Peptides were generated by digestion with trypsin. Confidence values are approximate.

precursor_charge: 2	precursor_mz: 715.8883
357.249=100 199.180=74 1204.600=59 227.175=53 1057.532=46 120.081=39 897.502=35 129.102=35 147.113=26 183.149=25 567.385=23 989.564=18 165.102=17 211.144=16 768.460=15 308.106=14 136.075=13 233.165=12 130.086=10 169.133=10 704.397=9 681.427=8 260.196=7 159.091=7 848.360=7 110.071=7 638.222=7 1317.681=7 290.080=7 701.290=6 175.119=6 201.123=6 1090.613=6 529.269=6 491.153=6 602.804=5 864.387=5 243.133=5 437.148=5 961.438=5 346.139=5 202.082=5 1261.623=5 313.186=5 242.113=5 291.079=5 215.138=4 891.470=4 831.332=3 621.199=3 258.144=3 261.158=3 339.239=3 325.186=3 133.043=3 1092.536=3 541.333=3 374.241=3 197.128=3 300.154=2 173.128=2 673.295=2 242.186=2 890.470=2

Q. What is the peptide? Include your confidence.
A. ILFC(cam)ESNPIPIK
Confidence: 0.99
Could also be: none in contention

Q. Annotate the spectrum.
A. 120.081 = Imm-F, 129.102 = y1-H2O, 130.086 = y1-NH3, 133.043 = Imm-C(cam), 147.113 = y1, 183.149 = internal PI-CO, 199.180 = a2, 202.082 = internal SN, 211.144 = internal PI, 227.175 = b2, 233.165 = internal LF-CO, 242.186 = y2-H2O, 260.196 = y2, 261.158 = internal LF, 290.080 = internal C(cam)E, 308.106 = internal FC(cam), 325.186 = internal NPI, 339.239 = y3-H2O, 357.249 = y3, 374.241 = b3, 437.148 = internal FC(cam)E, 491.153 = internal C(cam)ESN, 529.269 = y9++, 567.385 = y5, 602.804 = y10++, 681.427 = y6, 768.460 = y7, 864.387 = b7, 897.502 = y8, 961.438 = b8, 1057.532 = y9, 1204.600 = y10, 1317.681 = y11

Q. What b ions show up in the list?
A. b2, b3, b7 and b8.

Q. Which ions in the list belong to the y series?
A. y1, y2, y3, y5, y6, y7, y8, y9, y10 and y11.

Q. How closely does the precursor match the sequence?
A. Calculated m/z: 715.8892; error: -1.3 ppm.

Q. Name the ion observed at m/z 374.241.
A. mz=374.241; ion=b3; description=the first 3 residues (ILF), charge 1+